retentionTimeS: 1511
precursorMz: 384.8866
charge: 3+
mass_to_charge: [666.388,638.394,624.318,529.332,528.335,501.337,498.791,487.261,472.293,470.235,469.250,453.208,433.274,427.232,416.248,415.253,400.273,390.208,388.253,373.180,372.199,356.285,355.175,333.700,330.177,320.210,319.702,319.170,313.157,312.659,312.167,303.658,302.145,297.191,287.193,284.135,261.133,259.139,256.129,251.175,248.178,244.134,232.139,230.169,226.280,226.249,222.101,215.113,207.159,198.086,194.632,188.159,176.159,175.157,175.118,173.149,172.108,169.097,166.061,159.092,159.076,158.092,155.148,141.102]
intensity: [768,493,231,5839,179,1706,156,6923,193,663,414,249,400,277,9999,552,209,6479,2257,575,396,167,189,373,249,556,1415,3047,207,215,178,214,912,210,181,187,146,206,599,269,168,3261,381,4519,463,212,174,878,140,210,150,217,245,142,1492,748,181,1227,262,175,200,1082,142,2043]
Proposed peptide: [TMT6plex]-WIHPASGR
Confidence: 0.99
PTMs: a TMT 6/10/11-plex tag on the N-terminus | Chemical formula: C50[13C]4H82N15[15N]O12 | Theoretical neutral mass: 1151.6403 Da | Explained intensity: 85% | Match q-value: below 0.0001 | Protein: GTP:AMP phosphotransferase AK3, mitochondrial (AK3, Q9UIJ7) | Location: 129-136
Marked peaks: 175.118 = y1; 232.139 = y2; 319.170 = y3; 390.208 = y4; 487.261 = y5; 244.134 = y5++; 624.318 = y6; 312.659 = y6++; 416.248 = b1; 529.332 = b2; 666.388 = b3; 333.700 = b3++; 158.092 = y1-NH3; 215.113 = y2-NH3; 302.145 = y3-NH3; 372.199 = y4-H2O; 373.180 = y4-NH3; 469.250 = y5-H2O; 470.235 = y5-NH3; 303.658 = y6-H2O++; 388.253 = a1; 501.337 = a2; 638.394 = a3; 141.102 = int(PA-CO); 159.076 = int(AS); 169.097 = int(PA); 256.129 = int(PAS); 159.092 = imm. W; 230.169 = cleaved tag

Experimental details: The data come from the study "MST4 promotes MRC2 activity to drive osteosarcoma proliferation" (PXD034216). The sample under study is from Homo sapiens. Experimental condition: strain: SaOS-2; material: osteosarcoma cells; tmt mix: MST4 overexpression and empty vector control, three replicates each. The proteins had been digested by trypsin. Spectra from Orbitrap Fusion, fragmentation method HCD.